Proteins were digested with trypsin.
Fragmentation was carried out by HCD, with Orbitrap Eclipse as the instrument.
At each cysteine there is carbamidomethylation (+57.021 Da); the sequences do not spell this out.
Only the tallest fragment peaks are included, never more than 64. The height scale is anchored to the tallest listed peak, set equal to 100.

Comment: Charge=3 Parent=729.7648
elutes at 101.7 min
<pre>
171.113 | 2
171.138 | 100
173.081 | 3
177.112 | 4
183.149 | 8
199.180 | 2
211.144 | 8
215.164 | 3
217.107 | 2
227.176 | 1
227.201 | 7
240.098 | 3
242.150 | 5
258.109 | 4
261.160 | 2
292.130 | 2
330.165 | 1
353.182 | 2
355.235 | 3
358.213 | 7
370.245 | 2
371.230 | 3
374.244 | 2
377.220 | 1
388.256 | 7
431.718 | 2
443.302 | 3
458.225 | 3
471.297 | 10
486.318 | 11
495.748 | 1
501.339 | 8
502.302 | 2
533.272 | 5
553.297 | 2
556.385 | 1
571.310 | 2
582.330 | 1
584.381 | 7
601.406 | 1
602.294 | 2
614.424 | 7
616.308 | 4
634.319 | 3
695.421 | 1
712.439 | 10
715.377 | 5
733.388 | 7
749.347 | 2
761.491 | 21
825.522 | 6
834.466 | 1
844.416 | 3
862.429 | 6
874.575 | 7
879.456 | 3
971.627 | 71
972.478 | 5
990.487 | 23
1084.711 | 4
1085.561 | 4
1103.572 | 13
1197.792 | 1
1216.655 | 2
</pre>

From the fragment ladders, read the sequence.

The precursor appears at m/z 729.7648 with charge 3+; its neutral mass is 2186.273 Da.

y series, read from the C-terminus, beginning at water plus a proton (19.018):
y 388.256: +369.238 = a gap, not read here
y 501.339: +113.083 = L/I
y 614.424: +113.085 = L/I
y 761.491: +147.067 = F
y 874.575: +113.084 = L/I
y 971.627: +97.052 = P
y 1084.711: +113.084 = L/I
y 1197.792: +113.081 = L/I
From the last y ion to the intact peptide (MH+): 989.49 = a gap, not read here

Reading the b ions from the N-terminus, with a proton (1.007) as the start:
b2 171.113: +170.106 = perhaps A + V, or G + L/I (order unknown)
b3 242.150: +71.037 = A
b5 533.272: +291.122 = perhaps Q + Y (order unknown)
b6 634.319: +101.047 = T
b7 733.388: +99.069 = V
b8 862.429: +129.041 = E
b9 990.487: +128.058 = Q
b10 1103.572: +113.085 = L/I
b11 1216.655: +113.083 = L/I

These singly charged ions give only part of the sequence: <gap 170.106>A<gap 291.122>TVEQLLPLFLL<gap 369.238>. Read L as L or I.

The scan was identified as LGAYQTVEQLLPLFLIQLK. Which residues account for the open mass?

The gap of 170.106 is LG, calculated 170.106.
The gap of 291.122 is YQ, calculated 291.122.
The gap of 369.238 is QLK, calculated 369.238.
Total: 2186.271 Da calculated, 2186.273 Da from the precursor.

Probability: 0.99
Annotated peaks: 388.256 is y3, 501.339 is y4, 614.424 is y5, 761.491 is y6, 874.575 is y7, 971.627 is y8, 486.318 is y8++, 1084.711 is y9, 1197.792 is y10, 171.113 is b2, 242.150 is b3, 533.272 is b5, 634.319 is b6, 733.388 is b7, 862.429 is b8, 990.487 is b9, 1103.572 is b10, 1216.655 is b11, 370.245 is y3-H2O, 371.230 is y3-NH3, 616.308 is b6-H2O, 715.377 is b7-H2O, 844.416 is b8-H2O, 972.478 is b9-H2O, 1085.561 is b10-H2O, 183.149 is internal LP-CO, 199.180 is internal LL-CO, 211.144 is internal LP, 227.176 is internal LL, 240.098 is internal EQ-H2O, 258.109 is internal EQ, 261.160 is internal LF, 292.130 is internal YQ, 330.165 is internal TVE, 355.235 is internal QLL, 358.213 is internal PLF, 374.244 is internal LFL, 458.225 is internal QTVE, 471.297 is internal LPLF, 502.302 is internal FLIQ, 584.381 is internal PLFLI, 712.439 is internal PLFLIQ